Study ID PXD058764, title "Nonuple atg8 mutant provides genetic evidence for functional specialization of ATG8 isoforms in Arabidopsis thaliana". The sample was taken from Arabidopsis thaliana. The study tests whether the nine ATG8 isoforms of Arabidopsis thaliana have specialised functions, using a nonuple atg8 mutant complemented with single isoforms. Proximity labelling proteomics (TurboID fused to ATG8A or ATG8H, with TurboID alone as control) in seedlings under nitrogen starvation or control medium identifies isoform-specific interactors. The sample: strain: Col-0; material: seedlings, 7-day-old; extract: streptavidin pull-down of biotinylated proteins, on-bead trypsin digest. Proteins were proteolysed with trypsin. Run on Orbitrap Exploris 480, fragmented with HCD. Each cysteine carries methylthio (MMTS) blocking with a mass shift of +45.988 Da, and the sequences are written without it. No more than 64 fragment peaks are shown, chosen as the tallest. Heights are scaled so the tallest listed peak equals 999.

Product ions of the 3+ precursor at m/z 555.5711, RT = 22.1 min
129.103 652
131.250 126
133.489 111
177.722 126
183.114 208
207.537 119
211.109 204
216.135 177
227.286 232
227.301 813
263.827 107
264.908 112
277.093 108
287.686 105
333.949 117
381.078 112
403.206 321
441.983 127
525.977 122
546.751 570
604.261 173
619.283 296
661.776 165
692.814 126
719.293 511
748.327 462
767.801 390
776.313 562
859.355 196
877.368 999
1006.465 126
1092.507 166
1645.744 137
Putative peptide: LNDDDSKEETDNNR (confidence 99%)
Modifications: none | Molecular formula: C63H101N21O32 | Mass error: -0.4 ppm | Intensity explained: 58% | Order not fixed by the main ion series: S6-K7, T10-D11, N12-R14
Ion assignments: 211.109 is b2-NH3 | 216.135 is internal SK | 403.206 is y3 | 546.751 is y9²⁺ | 604.261 is y10²⁺ | 619.283 is y5 | 661.776 is y11²⁺ | 719.293 is y12²⁺ | 748.327 is y6 | 767.801 is y13-NH3²⁺ | 776.313 is y13²⁺ | 859.355 is y7-H2O | 877.368 is y7 | 1092.507 is y9